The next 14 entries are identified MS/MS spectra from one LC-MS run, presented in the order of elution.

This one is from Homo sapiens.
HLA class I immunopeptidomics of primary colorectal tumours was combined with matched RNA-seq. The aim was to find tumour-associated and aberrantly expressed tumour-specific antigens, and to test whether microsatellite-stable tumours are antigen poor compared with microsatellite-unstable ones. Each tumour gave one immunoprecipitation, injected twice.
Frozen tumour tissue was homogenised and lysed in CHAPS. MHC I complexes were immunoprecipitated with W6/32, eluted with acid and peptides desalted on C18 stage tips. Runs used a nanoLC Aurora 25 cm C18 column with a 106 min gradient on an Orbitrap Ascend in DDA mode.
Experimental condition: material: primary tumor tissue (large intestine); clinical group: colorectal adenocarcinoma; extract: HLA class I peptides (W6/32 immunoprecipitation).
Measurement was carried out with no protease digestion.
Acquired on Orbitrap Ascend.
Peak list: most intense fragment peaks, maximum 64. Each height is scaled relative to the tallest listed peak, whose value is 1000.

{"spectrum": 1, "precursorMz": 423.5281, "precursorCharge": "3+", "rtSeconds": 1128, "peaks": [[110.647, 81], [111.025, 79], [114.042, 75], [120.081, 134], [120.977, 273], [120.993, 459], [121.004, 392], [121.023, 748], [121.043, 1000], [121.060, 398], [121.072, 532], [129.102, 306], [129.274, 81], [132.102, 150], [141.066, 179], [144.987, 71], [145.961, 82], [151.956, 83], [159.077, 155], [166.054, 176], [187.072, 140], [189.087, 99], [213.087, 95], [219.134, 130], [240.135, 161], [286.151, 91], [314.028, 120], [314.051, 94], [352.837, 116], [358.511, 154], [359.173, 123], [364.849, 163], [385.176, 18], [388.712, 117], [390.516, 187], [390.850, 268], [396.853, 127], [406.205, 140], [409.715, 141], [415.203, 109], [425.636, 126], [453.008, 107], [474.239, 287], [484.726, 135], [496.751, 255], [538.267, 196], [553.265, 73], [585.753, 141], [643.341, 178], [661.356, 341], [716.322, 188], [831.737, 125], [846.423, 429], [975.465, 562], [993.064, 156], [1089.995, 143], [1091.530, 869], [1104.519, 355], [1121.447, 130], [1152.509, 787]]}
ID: REREFQEQM(+15.99) 0.90
Elemental formula: C51H81N17O19S | Calculated mass: 1267.5615 Da | Explained intensity: 11%
Peak assignments: 975.465 (b7); 846.423 (b6); 166.054 (y1); 120.081 (F immonium); 415.203 (b6-NH3^2); 286.151 (b2)

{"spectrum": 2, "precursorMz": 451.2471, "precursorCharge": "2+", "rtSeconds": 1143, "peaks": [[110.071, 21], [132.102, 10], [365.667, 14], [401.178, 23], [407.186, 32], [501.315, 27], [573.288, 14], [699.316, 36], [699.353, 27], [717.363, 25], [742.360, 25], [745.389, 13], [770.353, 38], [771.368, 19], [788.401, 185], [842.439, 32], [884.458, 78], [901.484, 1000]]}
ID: REDAARAI 0.90
Elemental formula: C36H64N14O13 | Calculated mass: 900.4777 Da | Explained intensity: 68%
Peak assignments: 901.484 (precursor); 501.315 (y5); 699.353 (b6); 401.178 (b3); 745.389 (y7); 132.102 (y1)

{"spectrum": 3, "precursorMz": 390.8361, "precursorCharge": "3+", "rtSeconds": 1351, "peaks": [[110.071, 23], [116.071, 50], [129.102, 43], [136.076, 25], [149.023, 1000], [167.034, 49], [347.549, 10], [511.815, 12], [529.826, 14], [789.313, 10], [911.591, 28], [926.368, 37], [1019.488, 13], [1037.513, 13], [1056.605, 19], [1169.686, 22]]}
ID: MIHEVEHEM(+15.99) 0.85; or none of these 0.15
Elemental formula: C48H75N13O17S2 | Calculated mass: 1169.4845 Da | Explained intensity: 5%
Peak assignments: 926.368 (y7); 110.071 (H immonium); 789.313 (y6)

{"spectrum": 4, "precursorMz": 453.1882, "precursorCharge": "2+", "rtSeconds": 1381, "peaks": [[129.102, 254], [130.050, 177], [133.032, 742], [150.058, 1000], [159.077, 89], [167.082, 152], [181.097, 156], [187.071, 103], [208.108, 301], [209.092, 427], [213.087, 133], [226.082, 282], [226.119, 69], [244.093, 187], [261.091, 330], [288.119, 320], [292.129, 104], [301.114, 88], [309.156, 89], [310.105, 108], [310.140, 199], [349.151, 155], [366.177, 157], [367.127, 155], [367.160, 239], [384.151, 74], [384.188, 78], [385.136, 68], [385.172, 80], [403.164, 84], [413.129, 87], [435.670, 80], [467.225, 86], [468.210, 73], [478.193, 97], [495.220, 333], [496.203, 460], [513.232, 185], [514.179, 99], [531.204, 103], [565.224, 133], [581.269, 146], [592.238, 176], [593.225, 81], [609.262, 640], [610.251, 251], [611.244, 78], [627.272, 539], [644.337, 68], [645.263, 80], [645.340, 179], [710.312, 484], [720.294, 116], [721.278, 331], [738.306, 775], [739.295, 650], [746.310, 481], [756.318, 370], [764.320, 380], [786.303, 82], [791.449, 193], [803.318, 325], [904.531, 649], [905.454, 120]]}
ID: QPTGENEM 0.99
Elemental formula: C35H56N10O16S | Calculated mass: 904.3596 Da | Explained intensity: 54%
Peak assignments: 150.058 (y1); 738.306 (b7-H2O); 739.295 (b7-NH3); 609.262 (b6-H2O); 627.272 (b6); 496.203 (b5-NH3); 209.092 (b2-NH3); 756.318 (b7); 495.220 (b5-H2O); 261.091 (y2-H2O); 288.119 (TGE internal); 208.108 (b2-H2O); 226.082 (EN-H2O internal); 610.251 (b6-NH3); 367.160 (b4-NH3); 310.140 (b3-NH3); 244.093 (EN internal); 513.232 (b5); 366.177 (b4-H2O); 187.071 (GE internal); 159.077 (TG internal); 309.156 (b3-H2O); 301.114 (GEN internal); 385.172 (PTGE internal); 384.188 (b4); 226.119 (b2)

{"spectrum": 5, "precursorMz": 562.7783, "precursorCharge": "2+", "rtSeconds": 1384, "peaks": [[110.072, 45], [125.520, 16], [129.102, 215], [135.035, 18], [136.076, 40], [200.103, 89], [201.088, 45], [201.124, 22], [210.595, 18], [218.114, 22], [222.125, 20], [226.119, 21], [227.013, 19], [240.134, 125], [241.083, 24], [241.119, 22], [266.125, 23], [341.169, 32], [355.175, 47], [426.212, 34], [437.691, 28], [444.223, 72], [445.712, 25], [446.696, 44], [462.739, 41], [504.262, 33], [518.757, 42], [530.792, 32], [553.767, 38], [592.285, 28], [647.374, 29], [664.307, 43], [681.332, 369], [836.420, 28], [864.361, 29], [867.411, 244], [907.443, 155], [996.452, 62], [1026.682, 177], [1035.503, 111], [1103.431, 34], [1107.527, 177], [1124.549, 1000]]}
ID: KEWPQTHQA 0.99
Elemental formula: C50H73N15O15 | Calculated mass: 1123.5411 Da | Explained intensity: 70%
Peak assignments: 1124.549 (precursor); 681.332 (y6); 867.411 (y7); 907.443 (b7); 240.134 (b2-H2O); 1035.503 (b8); 200.103 (y2-H2O); 444.223 (b3); 996.452 (y8); 355.175 (y3); 110.072 (H immonium); 201.088 (y2-NH3); 664.307 (y6-NH3); 553.767 (precursor-H2O^2); 426.212 (b3-H2O); 341.169 (y6^2); 592.285 (PQTHQ internal); 445.712 (b7-NH3^2); 241.119 (b2-NH3); 218.114 (y2)

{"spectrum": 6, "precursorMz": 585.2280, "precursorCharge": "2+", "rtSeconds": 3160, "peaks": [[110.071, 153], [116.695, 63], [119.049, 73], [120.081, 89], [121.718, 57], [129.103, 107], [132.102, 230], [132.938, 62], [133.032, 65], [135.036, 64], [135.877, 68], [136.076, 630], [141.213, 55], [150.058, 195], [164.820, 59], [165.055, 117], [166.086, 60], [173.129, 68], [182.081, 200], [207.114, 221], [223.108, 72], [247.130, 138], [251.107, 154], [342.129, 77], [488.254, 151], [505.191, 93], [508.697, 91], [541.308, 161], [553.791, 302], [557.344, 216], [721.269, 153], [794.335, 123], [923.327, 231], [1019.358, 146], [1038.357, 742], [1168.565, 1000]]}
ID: YPDESESDDL 0.90
Elemental formula: C48H68N10O24 | Calculated mass: 1168.4408 Da | Explained intensity: 35%
Peak assignments: 1038.357 (b9); 136.076 (Y immonium); 923.327 (b8); 132.102 (y1); 721.269 (b6); 247.130 (y2); 505.191 (b4); 342.129 (PDE internal)

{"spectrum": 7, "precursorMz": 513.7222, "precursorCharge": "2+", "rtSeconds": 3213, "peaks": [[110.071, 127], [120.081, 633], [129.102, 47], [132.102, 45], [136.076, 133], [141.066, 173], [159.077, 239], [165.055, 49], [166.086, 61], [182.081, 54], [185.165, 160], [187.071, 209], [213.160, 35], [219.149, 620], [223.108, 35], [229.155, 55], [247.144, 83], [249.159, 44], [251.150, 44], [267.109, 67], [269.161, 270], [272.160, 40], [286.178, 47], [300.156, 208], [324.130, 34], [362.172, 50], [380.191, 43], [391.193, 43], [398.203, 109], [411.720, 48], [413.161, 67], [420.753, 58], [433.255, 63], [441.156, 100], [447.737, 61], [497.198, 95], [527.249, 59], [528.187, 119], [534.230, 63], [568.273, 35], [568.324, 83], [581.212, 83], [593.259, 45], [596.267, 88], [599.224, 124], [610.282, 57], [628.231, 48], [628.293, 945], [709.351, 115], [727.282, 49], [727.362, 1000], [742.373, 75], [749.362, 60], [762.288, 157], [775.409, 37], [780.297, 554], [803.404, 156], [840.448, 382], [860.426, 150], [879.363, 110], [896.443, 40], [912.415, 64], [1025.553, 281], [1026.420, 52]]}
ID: FVDMGHSAY 0.99
Elemental formula: C46H63N11O14S | Calculated mass: 1025.4277 Da | Explained intensity: 30%
Peak assignments: 120.081 (F immonium); 219.149 (a2); 780.297 (y7); 762.288 (y7-H2O); 136.076 (Y immonium); 110.071 (H immonium); 879.363 (y8); 441.156 (DMGH internal); 247.144 (b2); 413.161 (MGHS internal); 534.230 (y5); 182.081 (y1); 362.172 (b3); 324.130 (y6-H2O^2)

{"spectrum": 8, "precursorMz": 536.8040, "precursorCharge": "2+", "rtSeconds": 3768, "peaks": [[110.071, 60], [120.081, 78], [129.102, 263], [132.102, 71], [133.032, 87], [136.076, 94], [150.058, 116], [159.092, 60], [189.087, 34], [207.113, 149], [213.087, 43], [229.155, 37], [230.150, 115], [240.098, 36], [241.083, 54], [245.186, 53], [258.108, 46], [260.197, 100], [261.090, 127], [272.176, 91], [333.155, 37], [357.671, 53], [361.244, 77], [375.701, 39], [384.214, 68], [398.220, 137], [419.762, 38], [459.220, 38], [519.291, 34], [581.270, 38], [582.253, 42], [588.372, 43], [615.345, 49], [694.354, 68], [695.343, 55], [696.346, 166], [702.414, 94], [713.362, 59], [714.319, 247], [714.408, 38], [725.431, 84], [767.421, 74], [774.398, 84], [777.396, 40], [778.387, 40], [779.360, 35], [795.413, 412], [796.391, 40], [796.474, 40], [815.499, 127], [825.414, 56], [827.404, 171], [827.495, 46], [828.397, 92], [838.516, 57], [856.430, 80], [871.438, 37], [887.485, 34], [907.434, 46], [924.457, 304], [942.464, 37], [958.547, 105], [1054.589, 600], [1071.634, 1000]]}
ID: QELNNITKL 0.99
Elemental formula: C46H81N13O16 | Calculated mass: 1071.5924 Da | Explained intensity: 14%
Peak assignments: 815.499 (y7); 260.197 (y2); 702.414 (y6); 361.244 (y3); 132.102 (y1); 694.354 (b6-H2O); 695.343 (b6-NH3); 241.083 (b2-NH3); 258.108 (b2); 588.372 (y5); 582.253 (b5-NH3); 796.391 (b7-NH3); 581.270 (b5-H2O); 229.155 (y4-NH3^2); 240.098 (b2-H2O)

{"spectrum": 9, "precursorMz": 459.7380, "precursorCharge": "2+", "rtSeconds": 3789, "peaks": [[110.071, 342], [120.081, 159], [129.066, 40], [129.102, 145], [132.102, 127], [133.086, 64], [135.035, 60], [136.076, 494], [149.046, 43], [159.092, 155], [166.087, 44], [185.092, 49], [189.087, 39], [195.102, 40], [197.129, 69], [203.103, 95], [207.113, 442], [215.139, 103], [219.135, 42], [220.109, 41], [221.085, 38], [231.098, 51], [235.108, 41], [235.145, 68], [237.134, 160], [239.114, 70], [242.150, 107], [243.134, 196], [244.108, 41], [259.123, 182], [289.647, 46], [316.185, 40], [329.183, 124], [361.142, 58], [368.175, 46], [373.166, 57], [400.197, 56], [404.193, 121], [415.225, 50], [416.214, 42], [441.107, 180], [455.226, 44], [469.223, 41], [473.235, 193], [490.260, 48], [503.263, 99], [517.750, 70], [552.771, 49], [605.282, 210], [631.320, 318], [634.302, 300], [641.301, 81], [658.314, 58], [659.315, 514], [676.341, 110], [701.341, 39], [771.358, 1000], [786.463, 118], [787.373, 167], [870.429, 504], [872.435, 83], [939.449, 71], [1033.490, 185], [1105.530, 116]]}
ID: KEASGWQL 0.99
Elemental formula: C41H63N11O13 | Calculated mass: 917.4607 Da | Explained intensity: 25%
Peak assignments: 659.315 (b6); 631.320 (a6); 243.134 (y2-NH3); 473.235 (b5); 787.373 (b7); 159.092 (W immonium); 132.102 (y1); 329.183 (b3); 242.150 (y2-H2O); 503.263 (y4); 641.301 (b6-H2O); 455.226 (b5-H2O); 416.214 (b4)

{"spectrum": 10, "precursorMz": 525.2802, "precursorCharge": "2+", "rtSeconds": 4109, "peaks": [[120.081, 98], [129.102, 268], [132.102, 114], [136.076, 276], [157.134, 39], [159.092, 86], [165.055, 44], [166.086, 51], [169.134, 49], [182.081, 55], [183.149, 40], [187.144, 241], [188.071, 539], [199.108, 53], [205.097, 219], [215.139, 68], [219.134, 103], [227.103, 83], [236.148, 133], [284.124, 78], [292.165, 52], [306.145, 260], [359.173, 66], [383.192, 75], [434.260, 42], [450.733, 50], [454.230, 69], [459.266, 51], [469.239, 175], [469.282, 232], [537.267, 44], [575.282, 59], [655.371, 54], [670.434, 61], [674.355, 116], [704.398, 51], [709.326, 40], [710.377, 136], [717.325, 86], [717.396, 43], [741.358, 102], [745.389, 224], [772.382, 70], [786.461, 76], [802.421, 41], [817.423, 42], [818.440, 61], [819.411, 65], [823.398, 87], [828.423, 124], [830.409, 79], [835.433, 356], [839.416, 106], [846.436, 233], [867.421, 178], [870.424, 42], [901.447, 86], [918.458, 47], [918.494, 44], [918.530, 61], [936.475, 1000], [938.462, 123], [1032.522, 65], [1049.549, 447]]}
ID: LPEFEKSSL 0.99
Elemental formula: C48H76N10O16 | Calculated mass: 1048.5441 Da | Explained intensity: 29%
Peak assignments: 936.475 (y8); 1049.549 (precursor); 469.239 (b4-H2O); 710.377 (y6); 132.102 (y1); 839.416 (y7); 219.134 (y2); 120.081 (F immonium); 450.733 (b8-H2O^2); 918.458 (b8); 434.260 (y4); 183.149 (a2)

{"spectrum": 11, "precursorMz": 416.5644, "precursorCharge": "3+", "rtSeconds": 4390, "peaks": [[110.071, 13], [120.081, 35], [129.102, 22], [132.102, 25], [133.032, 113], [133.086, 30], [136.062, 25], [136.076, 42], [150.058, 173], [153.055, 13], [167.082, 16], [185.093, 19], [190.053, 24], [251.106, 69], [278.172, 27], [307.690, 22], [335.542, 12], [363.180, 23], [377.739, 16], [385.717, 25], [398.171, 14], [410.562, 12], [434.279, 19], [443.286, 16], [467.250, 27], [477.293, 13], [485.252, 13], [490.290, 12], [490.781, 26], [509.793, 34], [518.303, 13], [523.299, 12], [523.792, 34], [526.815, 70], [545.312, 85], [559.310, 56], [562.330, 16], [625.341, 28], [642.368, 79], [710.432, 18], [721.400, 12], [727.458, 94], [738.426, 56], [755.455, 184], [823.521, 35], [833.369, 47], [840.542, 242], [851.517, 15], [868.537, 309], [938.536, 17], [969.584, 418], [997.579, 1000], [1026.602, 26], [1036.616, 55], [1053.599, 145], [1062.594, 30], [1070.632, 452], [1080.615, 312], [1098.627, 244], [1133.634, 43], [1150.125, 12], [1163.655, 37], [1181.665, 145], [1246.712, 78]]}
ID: RELRSIIETM 0.99
Elemental formula: C52H94N16O17S | Calculated mass: 1246.6704 Da | Explained intensity: 70%
Peak assignments: 997.579 (b8); 1070.632 (a9); 969.584 (a8); 1080.615 (b9-H2O); 868.537 (b7); 1098.627 (b9); 840.542 (a7); 755.455 (b6); 150.058 (y1); 727.458 (a6); 642.368 (b5); 251.106 (y2); 738.426 (b6-NH3); 625.341 (b5-NH3); 278.172 (b4^2); 490.781 (b8-NH3^2); 851.517 (b7-NH3); 410.562 (precursor-H2O^3); 490.290 (b8-H2O^2)

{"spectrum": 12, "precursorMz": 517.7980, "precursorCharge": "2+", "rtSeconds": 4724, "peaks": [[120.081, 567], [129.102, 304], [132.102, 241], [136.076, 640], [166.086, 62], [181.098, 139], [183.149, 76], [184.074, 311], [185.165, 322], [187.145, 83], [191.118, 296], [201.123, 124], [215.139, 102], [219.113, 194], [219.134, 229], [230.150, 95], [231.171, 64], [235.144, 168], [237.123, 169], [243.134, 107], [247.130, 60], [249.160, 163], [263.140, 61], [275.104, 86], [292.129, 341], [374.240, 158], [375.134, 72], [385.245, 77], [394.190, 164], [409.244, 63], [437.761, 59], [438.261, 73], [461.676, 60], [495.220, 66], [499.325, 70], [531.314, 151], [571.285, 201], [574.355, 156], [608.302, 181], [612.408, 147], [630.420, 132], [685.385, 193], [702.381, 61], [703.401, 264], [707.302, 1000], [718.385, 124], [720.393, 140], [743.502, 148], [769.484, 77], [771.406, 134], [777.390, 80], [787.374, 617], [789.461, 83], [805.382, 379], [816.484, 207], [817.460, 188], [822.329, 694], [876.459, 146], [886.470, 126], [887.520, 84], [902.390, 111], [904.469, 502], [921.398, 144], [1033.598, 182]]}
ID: FAIETVKNL 0.99
Elemental formula: C48H79N11O14 | Calculated mass: 1033.5808 Da | Explained intensity: 20%
Peak assignments: 120.081 (F immonium); 191.118 (a2); 703.401 (y6); 132.102 (y1); 816.484 (y7); 219.113 (b2); 685.385 (y6-H2O); 374.240 (y3); 574.355 (y5); 886.470 (b8-NH3); 887.520 (y8)

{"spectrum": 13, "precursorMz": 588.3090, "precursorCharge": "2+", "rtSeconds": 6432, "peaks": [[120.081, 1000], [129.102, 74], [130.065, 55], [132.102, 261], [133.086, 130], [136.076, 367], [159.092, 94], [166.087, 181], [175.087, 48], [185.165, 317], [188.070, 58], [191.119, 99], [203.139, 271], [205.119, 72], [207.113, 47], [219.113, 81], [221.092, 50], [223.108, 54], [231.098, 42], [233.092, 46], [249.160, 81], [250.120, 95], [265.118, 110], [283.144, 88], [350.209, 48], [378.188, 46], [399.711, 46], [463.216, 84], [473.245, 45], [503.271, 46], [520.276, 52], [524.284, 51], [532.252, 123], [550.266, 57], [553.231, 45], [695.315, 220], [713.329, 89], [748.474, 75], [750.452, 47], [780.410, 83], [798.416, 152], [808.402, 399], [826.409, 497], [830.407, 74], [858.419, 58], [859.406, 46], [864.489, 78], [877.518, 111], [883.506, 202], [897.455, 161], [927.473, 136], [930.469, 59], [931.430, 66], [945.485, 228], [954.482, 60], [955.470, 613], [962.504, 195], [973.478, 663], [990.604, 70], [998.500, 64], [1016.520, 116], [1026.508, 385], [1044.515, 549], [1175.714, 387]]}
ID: EYTRYLFAL 0.99
Elemental formula: C57H82N12O15 | Calculated mass: 1174.6023 Da | Explained intensity: 64%
Peak assignments: 120.081 (F immonium); 973.478 (b7); 955.470 (b7-H2O); 1044.515 (b8); 826.409 (b6); 808.402 (b6-H2O); 1026.508 (b8-H2O); 136.076 (Y immonium); 203.139 (y2); 132.102 (y1); 945.485 (a7); 695.315 (b5-H2O); 883.506 (y7); 798.416 (a6); 532.252 (b4-H2O); 1016.520 (a8); 265.118 (a2); 191.119 (FA-CO internal); 713.329 (b5); 219.113 (FA internal); 550.266 (b4); 350.209 (y3)

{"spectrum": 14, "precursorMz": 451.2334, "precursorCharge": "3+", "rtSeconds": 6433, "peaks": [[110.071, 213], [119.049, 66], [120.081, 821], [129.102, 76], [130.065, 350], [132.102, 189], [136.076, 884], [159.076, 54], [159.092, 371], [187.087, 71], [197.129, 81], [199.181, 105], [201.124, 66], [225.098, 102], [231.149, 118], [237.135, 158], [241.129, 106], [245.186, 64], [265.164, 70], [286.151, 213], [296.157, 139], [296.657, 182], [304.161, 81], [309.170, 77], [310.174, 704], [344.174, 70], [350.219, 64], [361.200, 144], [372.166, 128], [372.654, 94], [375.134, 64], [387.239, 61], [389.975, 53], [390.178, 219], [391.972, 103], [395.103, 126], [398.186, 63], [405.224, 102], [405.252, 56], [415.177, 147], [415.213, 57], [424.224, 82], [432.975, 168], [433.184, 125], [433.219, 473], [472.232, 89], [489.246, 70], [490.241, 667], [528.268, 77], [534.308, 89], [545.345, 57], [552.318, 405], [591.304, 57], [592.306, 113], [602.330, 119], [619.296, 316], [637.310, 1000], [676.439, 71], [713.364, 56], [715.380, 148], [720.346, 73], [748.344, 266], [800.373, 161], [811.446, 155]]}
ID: KYLFYFERW 0.99
Elemental formula: C70H90N14O14 | Calculated mass: 1350.6761 Da | Explained intensity: 52%
Peak assignments: 637.310 (y4); 136.076 (Y immonium); 120.081 (F immonium); 490.241 (y3); 433.219 (FER internal); 552.318 (b4); 159.092 (W immonium); 619.296 (y4-H2O); 286.151 (ER internal); 800.373 (y5); 715.380 (b5); 361.200 (y2); 472.232 (y3-H2O); 534.308 (b4-H2O); 424.224 (YLF internal); 187.087 (y1-H2O); 344.174 (y2-NH3); 387.239 (b3-H2O); 405.252 (b3)